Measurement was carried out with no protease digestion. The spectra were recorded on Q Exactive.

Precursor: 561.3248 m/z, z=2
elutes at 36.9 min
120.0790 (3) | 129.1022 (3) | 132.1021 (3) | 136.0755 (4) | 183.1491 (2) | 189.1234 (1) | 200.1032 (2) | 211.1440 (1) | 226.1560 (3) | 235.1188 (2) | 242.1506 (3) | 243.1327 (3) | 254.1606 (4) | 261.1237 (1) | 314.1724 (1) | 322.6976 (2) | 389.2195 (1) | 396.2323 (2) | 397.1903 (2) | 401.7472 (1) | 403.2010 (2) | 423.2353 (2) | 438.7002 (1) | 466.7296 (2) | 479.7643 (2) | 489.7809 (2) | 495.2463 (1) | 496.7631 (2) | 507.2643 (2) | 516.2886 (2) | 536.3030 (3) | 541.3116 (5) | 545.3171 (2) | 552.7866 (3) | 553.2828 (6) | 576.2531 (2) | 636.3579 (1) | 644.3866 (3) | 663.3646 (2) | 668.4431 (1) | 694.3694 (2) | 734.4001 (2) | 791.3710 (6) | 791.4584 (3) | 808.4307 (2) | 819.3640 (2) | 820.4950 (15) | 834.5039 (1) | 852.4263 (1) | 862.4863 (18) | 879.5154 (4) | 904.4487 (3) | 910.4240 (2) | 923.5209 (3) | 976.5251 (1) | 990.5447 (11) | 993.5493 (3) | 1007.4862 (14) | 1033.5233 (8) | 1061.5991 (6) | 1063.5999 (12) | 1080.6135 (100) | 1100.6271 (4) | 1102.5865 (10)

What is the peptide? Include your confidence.
KPAPHLFAQL
How sure: 0.98

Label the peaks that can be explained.
ion	m/z
b8	862.49
b9	990.54
y2-NH3	243.13
immonium F	120.08
y1	132.10
b6	644.39
y9	993.55
y2-H2O	242.15
b7	791.46
b2	226.16
b7 2+	396.23
b6 2+	322.70
b8-NH3 2+	423.24
y7-NH3	808.43
y3-NH3	314.17
y9-NH3	976.53
a8	834.50

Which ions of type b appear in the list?
b2, b6, b7, b8 and b9.

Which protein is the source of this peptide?
CCR4-NOT transcription complex subunit 1 (CNOT1, A5YKK6), residues 106 to 115.